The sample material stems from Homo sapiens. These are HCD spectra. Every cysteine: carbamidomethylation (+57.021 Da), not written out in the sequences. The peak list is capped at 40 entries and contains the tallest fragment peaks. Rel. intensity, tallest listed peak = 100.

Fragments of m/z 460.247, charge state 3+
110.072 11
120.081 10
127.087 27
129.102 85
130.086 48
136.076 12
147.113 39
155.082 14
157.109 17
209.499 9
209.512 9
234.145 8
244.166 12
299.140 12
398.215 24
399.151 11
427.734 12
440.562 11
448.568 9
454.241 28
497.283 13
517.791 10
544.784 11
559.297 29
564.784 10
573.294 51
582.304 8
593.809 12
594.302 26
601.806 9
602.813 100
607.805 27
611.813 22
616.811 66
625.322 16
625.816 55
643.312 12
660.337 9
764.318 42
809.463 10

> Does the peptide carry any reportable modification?
None to report.

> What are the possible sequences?
RPSGVSNRFSGSK 99%

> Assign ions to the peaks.
147.11 (y(1)), 234.15 (y(2)), 611.81 (y(12)²⁺), 398.22 (b(4)), 497.28 (b(5)), 427.73 (b(8)²⁺), 544.78 (b(10)²⁺), 573.29 (b(11)²⁺), 616.81 (b(12)²⁺), 129.10 (y(1)-H2O), 130.09 (y(1)-NH3), 602.81 (y(12)-H2O²⁺), 564.78 (b(11)-NH3²⁺), 607.81 (b(12)-H2O²⁺), 454.24 (prec-H2O³⁺), 120.08 (imm. F)